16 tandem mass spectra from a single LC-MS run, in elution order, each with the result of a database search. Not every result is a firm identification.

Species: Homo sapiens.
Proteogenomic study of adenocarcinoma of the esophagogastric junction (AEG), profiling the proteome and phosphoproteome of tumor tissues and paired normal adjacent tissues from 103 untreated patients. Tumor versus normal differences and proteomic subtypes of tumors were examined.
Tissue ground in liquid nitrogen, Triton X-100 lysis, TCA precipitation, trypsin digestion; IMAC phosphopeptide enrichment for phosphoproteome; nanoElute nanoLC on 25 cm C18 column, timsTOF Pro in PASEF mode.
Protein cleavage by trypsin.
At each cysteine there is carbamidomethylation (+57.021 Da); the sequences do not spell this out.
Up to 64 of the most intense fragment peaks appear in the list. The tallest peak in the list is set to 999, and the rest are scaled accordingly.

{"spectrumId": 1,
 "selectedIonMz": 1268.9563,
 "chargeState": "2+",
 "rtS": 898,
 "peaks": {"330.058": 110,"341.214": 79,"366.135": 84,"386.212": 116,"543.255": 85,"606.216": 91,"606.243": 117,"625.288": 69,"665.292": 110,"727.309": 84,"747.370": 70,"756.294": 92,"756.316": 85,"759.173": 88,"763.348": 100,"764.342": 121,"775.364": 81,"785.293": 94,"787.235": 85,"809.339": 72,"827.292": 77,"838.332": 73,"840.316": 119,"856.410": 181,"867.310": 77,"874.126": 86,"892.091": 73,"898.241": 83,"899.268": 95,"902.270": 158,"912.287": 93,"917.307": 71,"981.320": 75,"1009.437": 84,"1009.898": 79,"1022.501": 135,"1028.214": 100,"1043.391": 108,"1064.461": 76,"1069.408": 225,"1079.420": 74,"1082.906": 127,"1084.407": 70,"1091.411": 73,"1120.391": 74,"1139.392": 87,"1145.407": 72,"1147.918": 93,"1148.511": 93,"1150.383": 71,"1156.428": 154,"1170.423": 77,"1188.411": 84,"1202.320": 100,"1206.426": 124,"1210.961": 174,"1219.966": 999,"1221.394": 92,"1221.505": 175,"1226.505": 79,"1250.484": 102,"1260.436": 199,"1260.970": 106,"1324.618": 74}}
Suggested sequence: KMS[+79.9663]DDEDDDEEEYGKEEHEK 45% / KMSDDEDDDEEEY[+79.9663]GKEEHEK 10% / something unlisted 45%
Positional isomers that this scan does not fully resolve.
Peak identities (first sequence): 856.410 is y7; 1148.511 is y9; 1139.392 is y18++; 1219.966 is prec-H3PO4++; 1260.436 is prec-NH3++

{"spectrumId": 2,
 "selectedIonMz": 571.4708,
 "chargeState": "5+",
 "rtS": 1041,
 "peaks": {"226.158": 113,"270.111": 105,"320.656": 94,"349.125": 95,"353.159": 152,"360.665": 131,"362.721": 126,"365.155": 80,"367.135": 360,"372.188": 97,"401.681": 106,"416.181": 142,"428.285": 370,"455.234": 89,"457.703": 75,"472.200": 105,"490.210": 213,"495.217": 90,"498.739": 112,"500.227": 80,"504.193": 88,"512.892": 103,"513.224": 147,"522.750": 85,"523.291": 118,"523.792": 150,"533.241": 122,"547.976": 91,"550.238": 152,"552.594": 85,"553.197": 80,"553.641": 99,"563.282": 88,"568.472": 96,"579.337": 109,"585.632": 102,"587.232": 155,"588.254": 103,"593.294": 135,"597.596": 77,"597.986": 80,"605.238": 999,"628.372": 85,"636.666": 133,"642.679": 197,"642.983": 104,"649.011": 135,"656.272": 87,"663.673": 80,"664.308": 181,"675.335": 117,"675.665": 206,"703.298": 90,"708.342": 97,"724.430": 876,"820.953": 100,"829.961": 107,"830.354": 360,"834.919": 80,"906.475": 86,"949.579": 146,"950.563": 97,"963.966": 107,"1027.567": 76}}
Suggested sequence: THNHDPQPGDPNSRPSS[+79.9663]PKPAQPALK 65% / THNHDPQPGDPNS[+79.9663]RPSSPKPAQPALK 15% / THNHDPQPGDPNSRPS[+79.9663]SPKPAQPALK 10%
Positional isomers that this scan does not fully resolve.
Species: Homo sapiens
Peak identities (first sequence): 428.285 is y4; 724.430 is y7; 362.721 is y7++; 949.579 is y9; 585.632 is y16+++; 963.966 is y18++; 642.983 is y18+++; 675.335 is y19+++; 353.159 is b3; 490.210 is b4; 605.238 is b5; 830.354 is b7; 550.238 is b10++; 593.294 is y11-H2O++; 472.200 is b4-H2O; 587.232 is b5-H2O; 367.135 is int(NHD); 455.234 is int(PNSR); 495.217 is int(PQPGD); 504.193 is int(HNHD); 675.665 is y19+++ isotope

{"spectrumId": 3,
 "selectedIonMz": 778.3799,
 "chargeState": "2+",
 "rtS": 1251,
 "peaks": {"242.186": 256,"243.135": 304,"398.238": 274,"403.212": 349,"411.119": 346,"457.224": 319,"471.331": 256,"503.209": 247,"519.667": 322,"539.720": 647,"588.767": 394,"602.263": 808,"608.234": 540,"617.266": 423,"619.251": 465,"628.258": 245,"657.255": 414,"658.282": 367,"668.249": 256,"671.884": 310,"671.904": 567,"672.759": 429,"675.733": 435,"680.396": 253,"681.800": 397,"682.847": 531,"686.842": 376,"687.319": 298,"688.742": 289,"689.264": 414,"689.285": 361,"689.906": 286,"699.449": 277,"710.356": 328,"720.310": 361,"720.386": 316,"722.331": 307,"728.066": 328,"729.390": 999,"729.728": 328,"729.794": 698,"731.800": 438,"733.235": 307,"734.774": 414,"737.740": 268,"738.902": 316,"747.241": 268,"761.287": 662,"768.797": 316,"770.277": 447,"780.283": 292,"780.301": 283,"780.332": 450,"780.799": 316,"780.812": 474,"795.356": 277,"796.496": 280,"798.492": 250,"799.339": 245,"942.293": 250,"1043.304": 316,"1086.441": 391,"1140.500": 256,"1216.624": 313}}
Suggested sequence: IKSS[+79.9663]PS[+79.9663]PEVVKPK 60% / IKS[+79.9663]SPS[+79.9663]PEVVKPK 15% / IKS[+79.9663]S[+79.9663]PSPEVVKPK 10%
Positional isomers that this scan does not fully resolve.
Species: Homo sapiens
Peak identities (first sequence): 471.331 is y4; 699.449 is y6; 796.496 is y7; 242.186 is b2; 398.238 is b4-H3PO4; 729.390 is prec-H3PO4++

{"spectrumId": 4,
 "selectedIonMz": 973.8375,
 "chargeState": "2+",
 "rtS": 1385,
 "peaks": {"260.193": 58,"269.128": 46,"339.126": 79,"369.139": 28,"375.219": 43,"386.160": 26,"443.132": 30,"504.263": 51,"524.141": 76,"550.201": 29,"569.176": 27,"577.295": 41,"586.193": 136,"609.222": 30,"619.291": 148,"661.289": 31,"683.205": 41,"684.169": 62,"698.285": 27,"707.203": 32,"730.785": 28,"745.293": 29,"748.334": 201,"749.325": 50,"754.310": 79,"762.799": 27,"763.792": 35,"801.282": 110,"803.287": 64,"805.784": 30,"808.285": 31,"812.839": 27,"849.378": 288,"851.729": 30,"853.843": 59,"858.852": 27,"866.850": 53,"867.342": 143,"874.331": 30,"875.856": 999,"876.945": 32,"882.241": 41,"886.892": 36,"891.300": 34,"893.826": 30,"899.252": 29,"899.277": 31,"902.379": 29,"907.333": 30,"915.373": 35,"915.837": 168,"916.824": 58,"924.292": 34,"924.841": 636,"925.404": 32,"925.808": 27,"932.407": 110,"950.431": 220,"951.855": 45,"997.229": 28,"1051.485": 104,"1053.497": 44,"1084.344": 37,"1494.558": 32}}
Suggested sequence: GS[+79.9663]TES[+79.9663]CNTTTEDEDLK 55% / GST[+79.9663]ES[+79.9663]CNTTTEDEDLK 40% / GS[+79.9663]T[+79.9663]ESCNTTTEDEDLK 5%
Positional isomers that this scan does not fully resolve.
Species: Homo sapiens
Peak identities (first sequence): 260.193 is y2; 375.219 is y3; 504.263 is y4; 619.291 is y5; 748.334 is y6; 849.378 is y7; 950.431 is y8; 1051.485 is y9; 997.229 is b8; 932.407 is y8-H2O; 812.839 is y14-H3PO4++; 524.141 is b5-H3PO4; 684.169 is b6-H3PO4; 899.252 is b8-H3PO4; 924.841 is prec-H3PO4++

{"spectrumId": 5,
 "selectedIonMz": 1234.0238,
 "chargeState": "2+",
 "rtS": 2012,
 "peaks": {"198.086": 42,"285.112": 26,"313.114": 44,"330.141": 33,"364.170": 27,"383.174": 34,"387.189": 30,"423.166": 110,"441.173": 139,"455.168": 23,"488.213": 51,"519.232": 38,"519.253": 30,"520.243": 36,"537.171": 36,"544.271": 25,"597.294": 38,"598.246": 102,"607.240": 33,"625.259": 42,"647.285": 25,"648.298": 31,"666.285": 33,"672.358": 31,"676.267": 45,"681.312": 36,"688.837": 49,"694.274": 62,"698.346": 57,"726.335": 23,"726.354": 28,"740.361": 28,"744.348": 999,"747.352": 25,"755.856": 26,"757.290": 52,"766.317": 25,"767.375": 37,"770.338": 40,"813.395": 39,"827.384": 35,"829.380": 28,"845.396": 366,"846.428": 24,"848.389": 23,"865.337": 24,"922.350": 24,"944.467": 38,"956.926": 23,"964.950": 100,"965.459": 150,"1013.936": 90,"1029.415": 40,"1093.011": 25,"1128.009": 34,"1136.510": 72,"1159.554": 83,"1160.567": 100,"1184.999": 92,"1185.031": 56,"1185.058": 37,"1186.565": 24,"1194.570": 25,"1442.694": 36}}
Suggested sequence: [-17.0265]-QGGSQPSSFS[+79.9663]PGQSQVTPQDQEK 85% / something unlisted 15%
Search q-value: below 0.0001; Species: Homo sapiens
Peak identities: 519.232 is y4; 744.348 is y6; 845.396 is y7; 944.467 is y8; 1159.554 is y10; 1013.936 is y18++; 313.114 is b4; 441.173 is b5; 625.259 is b7; 387.189 is y3-NH3; 726.335 is y6-H2O; 827.384 is y7-H2O; 755.856 is y14-H3PO4++; 829.380 is y15-H3PO4++; 964.950 is y18-H3PO4++; 423.166 is b5-H2O; 607.240 is b7-H2O; 694.274 is b8-H2O; 198.086 is a3; 1185.031 is prec-H3PO4++; 330.141 is int(GGSQ); 597.294 is int(PGQSQV); 598.246 is int(PQDQE); 965.459 is y18-H3PO4++ isotope; 1160.567 is y10 isotope

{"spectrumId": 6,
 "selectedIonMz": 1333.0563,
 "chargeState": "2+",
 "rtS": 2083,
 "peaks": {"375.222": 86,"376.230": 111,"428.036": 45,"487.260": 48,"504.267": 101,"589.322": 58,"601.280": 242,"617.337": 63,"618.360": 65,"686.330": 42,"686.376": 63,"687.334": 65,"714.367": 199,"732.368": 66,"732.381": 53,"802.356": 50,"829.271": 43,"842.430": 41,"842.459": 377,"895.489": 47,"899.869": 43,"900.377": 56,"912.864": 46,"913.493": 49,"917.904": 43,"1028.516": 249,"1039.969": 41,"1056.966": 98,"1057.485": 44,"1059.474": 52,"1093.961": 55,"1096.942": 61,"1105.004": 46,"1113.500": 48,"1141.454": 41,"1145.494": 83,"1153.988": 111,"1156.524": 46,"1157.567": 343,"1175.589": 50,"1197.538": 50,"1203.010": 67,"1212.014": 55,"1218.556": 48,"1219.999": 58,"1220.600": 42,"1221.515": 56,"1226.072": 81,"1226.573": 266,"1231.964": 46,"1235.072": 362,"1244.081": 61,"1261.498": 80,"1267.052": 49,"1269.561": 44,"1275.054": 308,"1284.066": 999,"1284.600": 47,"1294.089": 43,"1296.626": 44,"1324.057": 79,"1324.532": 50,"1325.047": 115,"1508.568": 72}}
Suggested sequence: KVEEDLKADEPSS[+79.9663]EES[+79.9663]DLEIDK 40% / KVEEDLKADEPS[+79.9663]SEES[+79.9663]DLEIDK 40% / KVEEDLKADEPS[+79.9663]S[+79.9663]EESDLEIDK 20%
Positional isomers that this scan does not fully resolve.
Peak identities (first sequence): 375.222 is y3; 504.267 is y4; 732.381 is y6; 1508.568 is y12; 601.280 is b5; 714.367 is b6; 842.459 is b7; 913.493 is b8; 1028.516 is b9; 1157.567 is b10; 1059.474 is y9-H3PO4; 1219.999 is y21-H3PO4++; 895.489 is b8-H2O; 1096.942 is b19-H3PO4++; 1284.066 is prec-H3PO4++; 1324.057 is prec-H2O++; 1324.532 is prec-NH3++

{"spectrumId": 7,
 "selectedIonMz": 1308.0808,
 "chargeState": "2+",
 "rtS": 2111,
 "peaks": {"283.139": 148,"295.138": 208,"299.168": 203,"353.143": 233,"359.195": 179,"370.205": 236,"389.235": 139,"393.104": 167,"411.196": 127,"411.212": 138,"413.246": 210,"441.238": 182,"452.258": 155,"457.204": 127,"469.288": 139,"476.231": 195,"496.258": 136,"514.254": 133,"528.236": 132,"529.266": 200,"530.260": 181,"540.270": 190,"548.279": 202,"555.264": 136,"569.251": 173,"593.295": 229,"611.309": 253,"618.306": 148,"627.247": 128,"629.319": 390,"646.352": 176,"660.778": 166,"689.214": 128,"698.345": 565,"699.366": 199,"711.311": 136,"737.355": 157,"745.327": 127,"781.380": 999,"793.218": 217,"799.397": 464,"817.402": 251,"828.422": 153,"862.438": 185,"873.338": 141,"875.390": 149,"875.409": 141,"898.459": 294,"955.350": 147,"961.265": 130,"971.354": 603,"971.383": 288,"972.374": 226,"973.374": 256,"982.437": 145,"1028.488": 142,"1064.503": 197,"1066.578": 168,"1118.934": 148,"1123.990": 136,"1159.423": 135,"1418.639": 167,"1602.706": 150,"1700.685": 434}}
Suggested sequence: AQAVASTSTVPSPSQTMPSCTS[+79.9663]PSR 75% / AQAVASTSTVPSPSQTMPSCT[+79.9663]SPSR 10% / AQAVASTSTVPSPSQTMPSCTSPS[+79.9663]R 5%
Positional isomers that this scan does not fully resolve.
Species: Homo sapiens
Peak identities (first sequence): 359.195 is y3; 627.247 is y5; 971.354 is y8; 370.205 is b4; 441.238 is b5; 629.319 is b7; 817.402 is b9; 529.266 is y5-H3PO4; 660.778 is y12-H3PO4++; 1123.990 is y22-H3PO4++; 611.309 is b7-H2O; 698.345 is b8-H2O; 799.397 is b9-H2O; 898.459 is b10-H2O; 413.246 is a5; 299.168 is int(QAV)

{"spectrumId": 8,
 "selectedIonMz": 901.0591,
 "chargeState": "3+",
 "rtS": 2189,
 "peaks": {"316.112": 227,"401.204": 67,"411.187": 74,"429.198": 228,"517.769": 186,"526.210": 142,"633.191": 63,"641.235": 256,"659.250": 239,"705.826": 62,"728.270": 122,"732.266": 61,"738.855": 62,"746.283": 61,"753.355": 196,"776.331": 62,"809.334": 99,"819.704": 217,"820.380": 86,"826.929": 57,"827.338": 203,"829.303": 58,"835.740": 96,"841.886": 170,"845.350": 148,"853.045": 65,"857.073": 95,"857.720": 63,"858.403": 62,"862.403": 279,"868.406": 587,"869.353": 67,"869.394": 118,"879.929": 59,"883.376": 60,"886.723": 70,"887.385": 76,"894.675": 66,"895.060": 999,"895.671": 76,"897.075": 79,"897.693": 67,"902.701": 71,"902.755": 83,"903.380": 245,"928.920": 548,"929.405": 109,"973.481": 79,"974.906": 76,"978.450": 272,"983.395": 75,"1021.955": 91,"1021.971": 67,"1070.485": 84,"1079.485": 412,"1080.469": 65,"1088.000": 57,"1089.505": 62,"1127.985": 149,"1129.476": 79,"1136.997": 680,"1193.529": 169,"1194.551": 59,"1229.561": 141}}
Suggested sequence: EDALDDSVSSSSVHAS[+79.9663]PLASS[+79.9663]PVRK 50% / EDALDDSVSSSSVHAS[+79.9663]PLAS[+79.9663]SPVRK 20% / EDALDDSVSSSS[+79.9663]VHASPLASS[+79.9663]PVRK 5% / something unlisted 25%
Positional isomers that this scan does not fully resolve.
Peak identities (first sequence): 753.355 is y6; 517.769 is y9++; 841.886 is y15++; 928.920 is y17++; 978.450 is y18++; 1021.971 is y19++; 1079.485 is y20++; 1136.997 is y21++; 1193.529 is y22++; 819.704 is y23+++; 316.112 is b3; 429.198 is b4; 659.250 is b6; 746.283 is b7; 845.350 is b8; 974.906 is b19++; 879.929 is y17-H3PO4++; 1070.485 is y20-H2O++; 1088.000 is y21-H3PO4++; 1127.985 is y21-H2O++; 411.187 is b4-H2O; 526.210 is b5-H2O; 641.235 is b6-H2O; 728.270 is b7-H2O; 827.338 is b8-H2O; 401.204 is a4; 868.406 is prec-H3PO4+++; 895.060 is prec-H2O+++

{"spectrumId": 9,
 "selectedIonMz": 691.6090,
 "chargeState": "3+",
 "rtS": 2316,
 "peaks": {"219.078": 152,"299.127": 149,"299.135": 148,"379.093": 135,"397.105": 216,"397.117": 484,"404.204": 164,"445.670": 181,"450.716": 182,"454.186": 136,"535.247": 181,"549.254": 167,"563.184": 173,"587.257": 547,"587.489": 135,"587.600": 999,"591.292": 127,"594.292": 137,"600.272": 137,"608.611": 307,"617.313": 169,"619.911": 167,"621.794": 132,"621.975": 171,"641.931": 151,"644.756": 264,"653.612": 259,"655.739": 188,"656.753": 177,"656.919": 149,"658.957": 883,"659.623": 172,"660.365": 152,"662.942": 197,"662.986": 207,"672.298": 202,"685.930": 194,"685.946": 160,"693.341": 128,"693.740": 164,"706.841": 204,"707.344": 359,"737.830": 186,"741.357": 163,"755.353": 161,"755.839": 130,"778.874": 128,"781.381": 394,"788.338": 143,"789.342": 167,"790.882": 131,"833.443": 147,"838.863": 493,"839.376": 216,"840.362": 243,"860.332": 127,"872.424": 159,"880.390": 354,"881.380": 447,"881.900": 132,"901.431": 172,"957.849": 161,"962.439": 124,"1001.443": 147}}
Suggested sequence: SQT[+79.9663]PS[+79.9663]PSTLNIDHMEQK 60% / S[+79.9663]QTPS[+79.9663]PSTLNIDHMEQK 25% / something unlisted 15%
Positional isomers that this scan does not fully resolve.
Species: Homo sapiens
Peak identities (first sequence): 404.204 is y3; 535.247 is y4; 672.298 is y5; 450.716 is y7++; 706.841 is y12++; 838.863 is y14++; 397.117 is b3; 741.357 is y13-H3PO4++; 880.390 is y15-H3PO4++; 299.135 is b3-H3PO4; 379.093 is b3-H2O; 563.184 is b5-H3PO4; 658.957 is prec-H3PO4+++; 685.946 is prec-NH3+++

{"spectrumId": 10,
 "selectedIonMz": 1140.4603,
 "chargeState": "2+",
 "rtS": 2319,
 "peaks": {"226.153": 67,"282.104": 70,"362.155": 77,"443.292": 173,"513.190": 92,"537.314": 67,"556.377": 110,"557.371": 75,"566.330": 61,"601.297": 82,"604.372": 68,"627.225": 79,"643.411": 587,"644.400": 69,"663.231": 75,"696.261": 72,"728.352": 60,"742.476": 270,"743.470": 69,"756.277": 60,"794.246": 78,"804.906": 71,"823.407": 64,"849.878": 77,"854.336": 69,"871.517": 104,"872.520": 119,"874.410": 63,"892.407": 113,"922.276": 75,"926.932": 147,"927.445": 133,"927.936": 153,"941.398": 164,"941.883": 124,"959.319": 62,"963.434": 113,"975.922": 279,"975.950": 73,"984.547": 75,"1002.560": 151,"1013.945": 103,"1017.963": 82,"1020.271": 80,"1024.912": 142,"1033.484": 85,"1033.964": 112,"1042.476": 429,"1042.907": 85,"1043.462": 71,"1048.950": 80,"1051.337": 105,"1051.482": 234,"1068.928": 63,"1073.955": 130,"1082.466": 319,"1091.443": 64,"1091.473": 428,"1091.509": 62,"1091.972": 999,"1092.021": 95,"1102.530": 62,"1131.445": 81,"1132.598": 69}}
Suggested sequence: SGSPS[+79.9663]DNS[+79.9663]GAEEMEVSLAKPK 95%
Species: Homo sapiens
Peak identities: 443.292 is y4; 556.377 is y5; 643.411 is y6; 742.476 is y7; 871.517 is y8; 1002.560 is y9; 1024.912 is y18++; 1020.271 is b10; 226.153 is y2-H2O; 984.547 is y9-H2O; 975.922 is y18-H3PO4++; 513.190 is b6-H3PO4; 1051.337 is b11-H3PO4; 1091.473 is prec-H3PO4++; 1131.445 is prec-H2O++; 1091.972 is prec-H3PO4++ isotope

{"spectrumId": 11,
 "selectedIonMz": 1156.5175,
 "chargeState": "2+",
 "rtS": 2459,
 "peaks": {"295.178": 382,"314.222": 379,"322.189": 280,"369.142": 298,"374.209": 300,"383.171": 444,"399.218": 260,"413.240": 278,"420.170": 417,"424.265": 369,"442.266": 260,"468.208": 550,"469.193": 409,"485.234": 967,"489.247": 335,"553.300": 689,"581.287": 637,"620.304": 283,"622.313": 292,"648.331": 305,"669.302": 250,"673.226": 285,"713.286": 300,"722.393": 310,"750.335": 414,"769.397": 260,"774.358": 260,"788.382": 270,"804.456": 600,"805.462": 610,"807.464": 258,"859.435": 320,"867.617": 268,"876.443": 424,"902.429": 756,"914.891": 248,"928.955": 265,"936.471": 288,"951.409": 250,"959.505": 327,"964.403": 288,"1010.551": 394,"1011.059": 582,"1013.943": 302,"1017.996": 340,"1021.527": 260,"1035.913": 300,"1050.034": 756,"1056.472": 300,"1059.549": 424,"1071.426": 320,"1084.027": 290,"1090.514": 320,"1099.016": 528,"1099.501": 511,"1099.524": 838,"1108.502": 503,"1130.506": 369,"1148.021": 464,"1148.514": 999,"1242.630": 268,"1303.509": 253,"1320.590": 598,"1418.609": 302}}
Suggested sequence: QALGDIPQAPHDS[+79.9663]PPVS[+79.9663]PTPK 85% / something unlisted 15%
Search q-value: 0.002; Species: Homo sapiens
Peak identities: 442.266 is y4; 902.429 is y8; 485.234 is b5; 622.313 is b12++; 804.456 is y8-H3PO4; 1303.509 is y11-H2O; 1320.590 is y12-H3PO4; 295.178 is b3-H2O; 468.208 is b5-NH3; 581.287 is b6-NH3; 876.443 is b9-H2O; 1148.021 is prec-NH3++; 805.462 is y8-H3PO4 isotope; 1148.514 is prec-NH3++ isotope

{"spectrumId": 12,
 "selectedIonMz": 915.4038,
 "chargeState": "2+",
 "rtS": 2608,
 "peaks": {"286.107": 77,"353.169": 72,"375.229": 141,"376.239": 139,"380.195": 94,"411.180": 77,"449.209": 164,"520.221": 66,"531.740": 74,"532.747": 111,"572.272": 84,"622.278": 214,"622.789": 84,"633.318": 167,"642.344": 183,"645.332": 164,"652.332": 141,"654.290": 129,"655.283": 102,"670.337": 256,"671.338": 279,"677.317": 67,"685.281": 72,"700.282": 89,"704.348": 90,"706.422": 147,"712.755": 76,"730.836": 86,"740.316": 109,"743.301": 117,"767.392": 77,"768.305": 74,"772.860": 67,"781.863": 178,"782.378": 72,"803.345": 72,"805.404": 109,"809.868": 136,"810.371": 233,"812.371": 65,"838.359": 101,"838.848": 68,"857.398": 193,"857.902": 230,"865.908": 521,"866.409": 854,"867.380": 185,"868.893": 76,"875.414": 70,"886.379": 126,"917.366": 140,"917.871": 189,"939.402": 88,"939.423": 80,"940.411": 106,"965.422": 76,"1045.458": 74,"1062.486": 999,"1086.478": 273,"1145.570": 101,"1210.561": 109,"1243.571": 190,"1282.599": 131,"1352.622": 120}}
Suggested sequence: LGTSES[+79.9663]LPCTAEELSR 60% / LGTS[+79.9663]ESLPCTAEELSR 35% / LGT[+79.9663]SESLPCTAEELSR 5%
Positional isomers that this scan does not fully resolve.
Species: Homo sapiens
Peak identities (first sequence): 375.229 is y3; 633.318 is y5; 704.348 is y6; 805.404 is y7; 965.422 is y8; 1062.486 is y9; 531.740 is y9++; 768.305 is b7; 1045.458 is y9-NH3; 622.789 is y11-H3PO4++; 730.836 is y13-H3PO4++; 809.868 is y15-H3PO4++; 670.337 is b7-H3PO4; 767.392 is b8-H3PO4; 740.316 is a7; 866.409 is prec-H3PO4++; 810.371 is y15-H3PO4++ isotope

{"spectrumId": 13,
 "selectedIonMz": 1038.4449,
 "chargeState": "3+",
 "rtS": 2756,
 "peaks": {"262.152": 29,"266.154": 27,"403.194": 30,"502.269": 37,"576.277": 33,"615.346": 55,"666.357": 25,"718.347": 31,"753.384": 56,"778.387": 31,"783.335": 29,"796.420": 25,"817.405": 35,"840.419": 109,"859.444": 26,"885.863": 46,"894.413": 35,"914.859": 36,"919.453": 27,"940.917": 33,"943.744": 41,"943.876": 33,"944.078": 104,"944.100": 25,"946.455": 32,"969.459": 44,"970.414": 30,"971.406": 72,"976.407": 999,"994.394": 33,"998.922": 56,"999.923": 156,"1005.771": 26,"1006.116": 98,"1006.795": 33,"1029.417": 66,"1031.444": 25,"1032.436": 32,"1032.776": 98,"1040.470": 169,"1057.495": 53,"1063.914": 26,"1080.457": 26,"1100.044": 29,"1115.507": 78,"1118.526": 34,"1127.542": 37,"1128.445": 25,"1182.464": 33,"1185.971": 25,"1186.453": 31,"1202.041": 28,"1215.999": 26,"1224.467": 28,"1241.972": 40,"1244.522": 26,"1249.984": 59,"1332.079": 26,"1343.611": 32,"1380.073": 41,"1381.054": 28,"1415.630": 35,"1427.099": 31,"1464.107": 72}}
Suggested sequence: SVPAFLQDES[+79.9663]DDRETDTASESSYQLSR 60% / SVPAFLQDESDDRET[+79.9663]DTASESSYQLSR 35%
Positional isomers that this scan does not fully resolve.
Species: Homo sapiens
Peak identities (first sequence): 262.152 is y2; 666.357 is y5; 753.384 is y6; 840.419 is y7; 969.459 is y8; 1127.542 is y10; 1343.611 is y12; 1063.914 is y18++; 1128.445 is y19++; 1185.971 is y20++; 1249.984 is y21++; 1380.073 is y23++; 1464.107 is y25++; 976.407 is y25+++; 502.269 is b5; 615.346 is b6; 885.863 is b15++; 1029.417 is b18++; 1224.467 is b22++; 971.406 is y17-H2O++; 266.154 is b3-H2O; 1215.999 is b22-NH3++; 1005.771 is prec-H3PO4+++; 1032.436 is prec-H2O+++; 1032.776 is prec-NH3+++

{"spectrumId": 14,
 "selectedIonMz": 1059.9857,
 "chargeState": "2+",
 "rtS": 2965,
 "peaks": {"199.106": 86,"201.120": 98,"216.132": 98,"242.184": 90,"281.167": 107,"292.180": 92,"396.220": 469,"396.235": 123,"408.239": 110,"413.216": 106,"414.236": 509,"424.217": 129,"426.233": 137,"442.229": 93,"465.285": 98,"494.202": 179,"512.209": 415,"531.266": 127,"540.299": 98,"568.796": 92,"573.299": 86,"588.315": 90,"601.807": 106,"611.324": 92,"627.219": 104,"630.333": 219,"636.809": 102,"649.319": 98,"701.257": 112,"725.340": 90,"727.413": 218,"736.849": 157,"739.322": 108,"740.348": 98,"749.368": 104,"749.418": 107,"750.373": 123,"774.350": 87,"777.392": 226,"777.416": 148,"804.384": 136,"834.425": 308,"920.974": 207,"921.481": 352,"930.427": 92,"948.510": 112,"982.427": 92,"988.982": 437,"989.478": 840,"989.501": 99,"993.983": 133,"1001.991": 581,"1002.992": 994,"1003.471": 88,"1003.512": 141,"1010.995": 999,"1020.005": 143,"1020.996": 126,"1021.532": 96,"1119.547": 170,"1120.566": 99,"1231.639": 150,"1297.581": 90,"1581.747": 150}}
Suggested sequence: RYPNVFGIGDCTNLPTS[+79.9663]K 85% / something unlisted 15%
Species: Homo sapiens
Peak identities: 512.209 is y4; 531.266 is b4; 630.333 is b5; 834.425 is b7; 1119.547 is b10; 804.384 is b14++; 216.132 is y2-H3PO4; 414.236 is y4-H3PO4; 494.202 is y4-H2O; 739.322 is b13-NH3++; 292.180 is a2; 1010.995 is prec-H3PO4++; 426.233 is int(TNLP)

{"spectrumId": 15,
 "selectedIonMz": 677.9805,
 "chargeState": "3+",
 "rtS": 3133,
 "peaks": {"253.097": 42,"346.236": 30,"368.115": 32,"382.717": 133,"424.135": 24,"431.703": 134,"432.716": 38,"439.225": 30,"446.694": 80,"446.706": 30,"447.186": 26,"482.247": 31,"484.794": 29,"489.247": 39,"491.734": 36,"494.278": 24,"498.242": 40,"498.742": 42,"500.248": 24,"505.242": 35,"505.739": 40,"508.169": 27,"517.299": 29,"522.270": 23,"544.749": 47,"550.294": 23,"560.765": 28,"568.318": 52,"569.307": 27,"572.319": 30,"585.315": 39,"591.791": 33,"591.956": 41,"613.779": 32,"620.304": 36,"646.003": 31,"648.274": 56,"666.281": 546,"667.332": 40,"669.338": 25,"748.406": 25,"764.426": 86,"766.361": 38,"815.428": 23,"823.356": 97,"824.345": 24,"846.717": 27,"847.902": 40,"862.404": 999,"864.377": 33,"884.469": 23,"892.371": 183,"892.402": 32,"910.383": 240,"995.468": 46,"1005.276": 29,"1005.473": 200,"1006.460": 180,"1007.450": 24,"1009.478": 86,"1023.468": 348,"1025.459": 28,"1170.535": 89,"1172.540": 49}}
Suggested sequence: GDLVHDDASIFPVPSAS[+79.9663]PK 85% / GDLVHDDASIFPVPS[+79.9663]ASPK 5%
Positional isomers that this scan does not fully resolve.
Species: Homo sapiens
Peak identities (first sequence): 666.281 is y6; 862.404 is y8; 431.703 is y8++; 1009.478 is y9; 505.242 is y9++; 522.270 is b5; 823.356 is b8; 910.383 is b9; 1023.468 is b10; 1170.535 is b11; 648.274 is y6-H2O; 764.426 is y8-H3PO4; 382.717 is y8-H3PO4++; 892.371 is b9-H2O; 446.694 is b9-H2O++; 1005.473 is b10-H2O; 995.468 is a10; 368.115 is int(HDD)

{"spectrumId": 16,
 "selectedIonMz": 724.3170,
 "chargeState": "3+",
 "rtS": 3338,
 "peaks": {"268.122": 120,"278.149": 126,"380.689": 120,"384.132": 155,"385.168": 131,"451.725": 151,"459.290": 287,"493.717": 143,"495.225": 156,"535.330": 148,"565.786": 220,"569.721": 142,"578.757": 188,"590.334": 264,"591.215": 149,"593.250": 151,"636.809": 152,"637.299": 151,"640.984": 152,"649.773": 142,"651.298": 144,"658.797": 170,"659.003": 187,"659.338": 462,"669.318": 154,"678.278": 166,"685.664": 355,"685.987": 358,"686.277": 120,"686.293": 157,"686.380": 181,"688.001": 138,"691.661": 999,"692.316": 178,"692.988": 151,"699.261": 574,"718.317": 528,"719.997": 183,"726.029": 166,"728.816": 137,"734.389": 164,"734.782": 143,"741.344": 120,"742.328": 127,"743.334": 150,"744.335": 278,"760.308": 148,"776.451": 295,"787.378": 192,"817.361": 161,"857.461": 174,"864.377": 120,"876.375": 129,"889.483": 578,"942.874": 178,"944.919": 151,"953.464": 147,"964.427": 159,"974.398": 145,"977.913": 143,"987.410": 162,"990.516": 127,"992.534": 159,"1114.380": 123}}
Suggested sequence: GAGVRS[+79.9663]PPDS[+79.9663]PTDALMQLAK 90%
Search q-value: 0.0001; Species: Homo sapiens
Peak identities: 459.290 is y4; 590.334 is y5; 889.483 is y8; 990.516 is y9; 591.215 is b11++; 699.261 is b13++; 734.782 is b14++; 686.380 is y6-NH3; 493.717 is b10-H3PO4++; 742.328 is b15-H3PO4++; 691.661 is prec-H3PO4+++; 718.317 is prec-H2O+++